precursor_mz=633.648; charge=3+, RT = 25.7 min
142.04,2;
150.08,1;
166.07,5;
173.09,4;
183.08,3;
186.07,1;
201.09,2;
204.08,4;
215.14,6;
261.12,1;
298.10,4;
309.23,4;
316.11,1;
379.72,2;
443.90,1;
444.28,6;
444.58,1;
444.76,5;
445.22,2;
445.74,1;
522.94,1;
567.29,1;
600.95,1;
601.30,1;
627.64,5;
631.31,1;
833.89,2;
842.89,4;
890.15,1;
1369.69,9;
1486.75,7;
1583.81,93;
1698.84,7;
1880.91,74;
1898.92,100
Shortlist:
1) EADPPKTESADSEKKAPV | good
PTMs: none | Molecular formula: C80H131N21O32 | Calculated monoisotopic mass: 1897.9269 Da | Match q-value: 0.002 | Source protein: Neurofilament heavy polypeptide-like (CELE_H39E23.3, Q564Q6) | Precursor neutral mass: 1897.922 Da | Residues whose order the peaks leave open: E1-A2, P5-K6, T7-D11, S12-A16, P17-V18
Peak annotations:
142.04,2 <unassigned>;
150.08,1 <unassigned>;
166.07,5 <unassigned>;
173.09,4 <a2>;
183.08,3 <b2-H2O>;
186.07,1 <unassigned>;
201.09,2 <b2>;
204.08,4 <unassigned>;
215.14,6 <y2>;
261.12,1 <unassigned>;
298.10,4 <b3-H2O>;
309.23,4 <unassigned>;
316.11,1 <b3>;
379.72,2 <y7++>;
443.90,1 <unassigned>;
444.28,6 <unassigned>;
444.58,1 <unassigned>;
444.76,5 <unassigned>;
445.22,2 <unassigned>;
445.74,1 <unassigned>;
522.94,1 <unassigned>;
567.29,1 <unassigned>;
600.95,1 <unassigned>;
601.30,1 <unassigned>;
627.64,5 <precursor-H2O+++>;
631.31,1 <y12++>;
833.89,2 <b16-H2O++>;
842.89,4 <b16++>;
890.15,1 <unassigned>;
1369.69,9 <unassigned>;
1486.75,7 <y14>;
1583.81,93 <y15>;
1698.84,7 <y16>;
1880.91,74 <unassigned>;
1898.92,100 <precursor>

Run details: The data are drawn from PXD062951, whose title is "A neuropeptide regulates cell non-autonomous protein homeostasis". organism=Caenorhabditis elegans. Proteolytic digestion was not part of the sample preparation. Spectra were acquired on Q Exactive.